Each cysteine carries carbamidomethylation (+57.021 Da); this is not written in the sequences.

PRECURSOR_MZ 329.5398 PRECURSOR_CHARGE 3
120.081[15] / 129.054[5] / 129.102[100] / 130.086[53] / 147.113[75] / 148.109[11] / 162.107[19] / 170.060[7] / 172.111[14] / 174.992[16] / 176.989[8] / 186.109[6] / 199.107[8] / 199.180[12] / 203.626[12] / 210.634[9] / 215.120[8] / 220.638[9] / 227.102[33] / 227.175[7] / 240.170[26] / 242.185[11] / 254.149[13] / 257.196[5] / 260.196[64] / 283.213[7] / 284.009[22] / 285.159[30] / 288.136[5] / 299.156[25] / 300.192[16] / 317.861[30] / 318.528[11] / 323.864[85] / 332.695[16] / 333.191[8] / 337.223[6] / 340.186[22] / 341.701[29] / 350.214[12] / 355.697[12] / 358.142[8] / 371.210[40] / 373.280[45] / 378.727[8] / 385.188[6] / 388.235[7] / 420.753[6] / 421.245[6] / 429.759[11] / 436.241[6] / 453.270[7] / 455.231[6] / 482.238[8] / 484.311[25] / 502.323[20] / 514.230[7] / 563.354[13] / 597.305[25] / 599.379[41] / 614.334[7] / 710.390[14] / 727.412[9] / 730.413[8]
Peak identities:
y1 +K	147.113
y2 +L	260.196
y3 +I	373.280
y4 +E	502.323
y5 +P	599.379
y5 2+	300.192
y6 +M	730.413
y7 2+ +K	429.759
b2 +KK	257.196
b2 2+	129.102
b3 +M	388.235
b5 +PE	614.334
b6 +I	727.412
b7 2+ +L	420.753
y1-NH3	130.086
y2-H2O	242.185
y4-H2O	484.311
y7-NH3 2+	421.245
b2-NH3	240.170
b3-NH3	371.210
b3-NH3 2+	186.109
b5-NH3	597.305
b5-NH3 2+	299.156
b6-NH3	710.390
b6-NH3 2+	355.697
precursor-NH3 3+	323.864
int PE-CO	199.107
int IL-CO	199.180
int PE	227.102
int IL	227.175
int PEI	340.186
int MPE	358.142
int PEIL	453.270
Interpretation: KKMPEILK (confident)
PTMs: none
Molecular formula: C45H83N11O11S
Theoretical neutral mass: 985.5994 Da
Mass error: -1.9 ppm
Intensity explained: 69%
Cleavages seen: 7 of 7
Protein match: Sororin (CDCA5, Q96FF9)
Protein's organism: Homo sapiens

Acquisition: The biological source of the sample is Homo sapiens. Peptides were generated by digestion with trypsin. Fragmentation mode: HCD.